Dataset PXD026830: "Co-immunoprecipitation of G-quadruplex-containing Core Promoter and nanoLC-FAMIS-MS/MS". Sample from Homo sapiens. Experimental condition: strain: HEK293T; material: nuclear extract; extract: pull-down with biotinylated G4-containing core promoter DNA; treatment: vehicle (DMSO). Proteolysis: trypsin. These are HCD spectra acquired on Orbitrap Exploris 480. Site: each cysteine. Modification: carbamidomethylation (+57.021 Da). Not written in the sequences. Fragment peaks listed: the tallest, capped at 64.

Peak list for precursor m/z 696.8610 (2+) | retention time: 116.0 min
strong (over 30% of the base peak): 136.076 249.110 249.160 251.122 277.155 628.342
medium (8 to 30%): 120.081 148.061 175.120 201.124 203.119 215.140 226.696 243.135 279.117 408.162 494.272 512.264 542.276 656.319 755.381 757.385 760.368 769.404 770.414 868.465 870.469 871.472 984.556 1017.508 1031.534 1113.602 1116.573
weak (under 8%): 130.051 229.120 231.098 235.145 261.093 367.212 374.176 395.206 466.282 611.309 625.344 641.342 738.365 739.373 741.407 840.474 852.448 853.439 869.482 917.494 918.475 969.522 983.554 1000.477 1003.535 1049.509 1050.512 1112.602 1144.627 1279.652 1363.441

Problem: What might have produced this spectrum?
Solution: LYVGSLHFNITE [0.99]

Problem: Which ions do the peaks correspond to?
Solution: 148.061 [y(1)], 249.110 [y(2)], 760.368 [y(6)], 1017.508 [y(9)], 1116.573 [y(10)], 1279.652 [y(11)], 277.155 [b(2)], 770.414 [b(7)], 917.494 [b(8)], 1031.534 [b(9)], 1144.627 [b(10)], 130.051 [y(1)-H2O], 231.098 [y(2)-H2O], 1000.477 [y(9)-NH3], 249.160 [a(2)], 1003.535 [a(9)], 201.124 [internal SL], 215.140 [internal IT], 395.206 [internal GSLH], 512.264 [internal LHFN], 120.081 [immonium F], 136.076 [immonium Y]

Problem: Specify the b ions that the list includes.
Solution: b2, b7, b8, b9 and b10.

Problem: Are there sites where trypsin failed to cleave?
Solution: There are none.

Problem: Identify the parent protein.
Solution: RNA-binding protein 39 (RBM39, Q14498), residues 252 to 263; the same sequence is also encoded elsewhere (other genes: 1).